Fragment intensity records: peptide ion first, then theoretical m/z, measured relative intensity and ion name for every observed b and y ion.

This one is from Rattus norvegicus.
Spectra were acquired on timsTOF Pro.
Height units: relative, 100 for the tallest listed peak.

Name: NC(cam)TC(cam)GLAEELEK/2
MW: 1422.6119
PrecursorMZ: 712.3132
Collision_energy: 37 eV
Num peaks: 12
275.081 79 b2
276.155 80 y2
389.239 91 y3
518.282 21 y4
536.159 50 b4
593.181 34 b5
647.325 17 y5
718.362 100 y6
777.302 19 b7
888.467 87 y8
1048.498 72 y9
1149.546 53 y10

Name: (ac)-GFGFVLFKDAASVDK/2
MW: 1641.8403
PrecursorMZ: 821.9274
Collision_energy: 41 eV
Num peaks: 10
448.240 63 y4
550.266 100 b5
590.314 42 y6
663.350 94 b6
705.341 70 y7
810.419 71 b7
833.436 79 y8
980.505 37 y9
1053.540 64 b9
1093.589 59 y10

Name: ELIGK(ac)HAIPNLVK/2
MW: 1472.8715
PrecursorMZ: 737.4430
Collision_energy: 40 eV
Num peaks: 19
243.134 41 b2
246.181 39 y2
356.218 31 b3
359.265 45 y3
473.308 34 y4
570.361 94 y5
583.345 33 b5
683.445 31 y6
720.404 61 b6
754.482 100 y7
791.441 38 b7
891.541 54 y8
904.525 71 b8
1001.578 23 b9
1061.647 31 y9
1115.621 27 b10
1118.668 42 y10
1228.705 32 b11
1327.773 23 b12

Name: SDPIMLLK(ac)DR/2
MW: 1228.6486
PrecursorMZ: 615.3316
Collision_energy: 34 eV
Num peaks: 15
290.146 6 y2
300.119 16 b3
413.203 11 b4
460.251 19 y3
544.244 14 b5
573.336 58 y4
657.328 9 b6
686.420 62 y5
770.412 5 b7
817.460 100 y6
930.544 19 y7
940.517 3 b8
1027.597 16 y8
1055.544 1 b9
1142.624 2 y9

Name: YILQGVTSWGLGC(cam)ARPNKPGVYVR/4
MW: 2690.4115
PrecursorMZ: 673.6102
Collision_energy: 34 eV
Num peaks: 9
628.865 53 y11^2+
690.393 44 y6
708.880 44 y12^2+
737.391 100 y13^2+
822.444 68 y15^2+
915.483 46 y16^2+
958.999 42 y17^2+
1009.523 38 y18^2+
1087.568 55 y20^2+

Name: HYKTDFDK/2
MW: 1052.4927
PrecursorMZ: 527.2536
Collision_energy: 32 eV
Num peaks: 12
262.140 18 y2
301.130 77 b2
409.208 36 y3
429.224 15 b3
524.235 24 y4
530.272 10 b4
625.283 47 y5
645.299 51 b5
753.378 100 y6
792.367 19 b6
907.394 35 b7
916.441 78 y7

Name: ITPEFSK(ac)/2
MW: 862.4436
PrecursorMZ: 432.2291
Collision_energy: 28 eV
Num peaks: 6
215.139 78 b2
423.224 81 y3
552.266 55 y4
588.303 82 b5
649.319 100 y5
750.367 34 y6

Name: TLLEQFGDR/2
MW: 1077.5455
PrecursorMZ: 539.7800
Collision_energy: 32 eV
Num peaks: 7
328.223 89 b3
494.236 34 y4
622.294 78 y5
732.393 100 b6
751.337 53 y6
789.414 69 b7
864.421 45 y7

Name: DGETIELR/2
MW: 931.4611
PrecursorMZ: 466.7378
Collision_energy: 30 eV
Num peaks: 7
288.203 63 y2
403.146 34 b4
417.246 63 y3
530.330 50 y4
631.377 100 y5
760.420 46 y6
817.441 37 y7

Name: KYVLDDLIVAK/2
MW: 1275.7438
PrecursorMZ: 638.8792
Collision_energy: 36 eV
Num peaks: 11
292.166 58 b2
391.234 91 b3
543.386 65 y5
619.345 88 b5
734.372 100 b6
773.440 41 y7
847.456 79 b7
886.524 58 y8
985.593 54 y9
1130.646 78 b10
1148.656 11 y10

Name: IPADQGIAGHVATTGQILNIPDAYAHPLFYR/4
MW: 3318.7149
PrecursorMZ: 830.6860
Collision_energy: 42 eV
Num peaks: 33
338.182 38 y2
416.727 90 y6^2+
480.749 78 b10^2+
530.283 13 b11^2+
565.801 33 b12^2+
569.296 47 y9^2+
582.288 72 b6
616.325 55 b13^2+
666.849 44 b14^2+
675.336 100 y11^2+
695.360 34 b15^2+
695.372 23 b7
695.388 42 y5
731.878 39 y12^2+
759.389 50 b16^2+
766.409 43 b8
788.899 49 y13^2+
815.931 46 b17^2+
823.431 41 b9
832.446 34 y6
845.441 35 y14^2+
872.473 32 b18^2+
903.484 40 y7
929.495 41 b19^2+
960.490 43 b10
994.523 43 y17^2+
1130.595 34 b12
1131.089 34 y20^2+
1180.624 25 y21^2+
1231.643 32 b13
1277.664 6 y23^2+
1349.664 42 y11
1519.778 43 y28^2+

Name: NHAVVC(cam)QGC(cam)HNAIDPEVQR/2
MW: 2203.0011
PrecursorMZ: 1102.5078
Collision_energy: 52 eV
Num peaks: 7
303.178 77 y2
323.146 100 b3
521.283 42 b5
628.341 61 y5
743.368 27 y6
1041.532 41 y9
1576.674 21 b14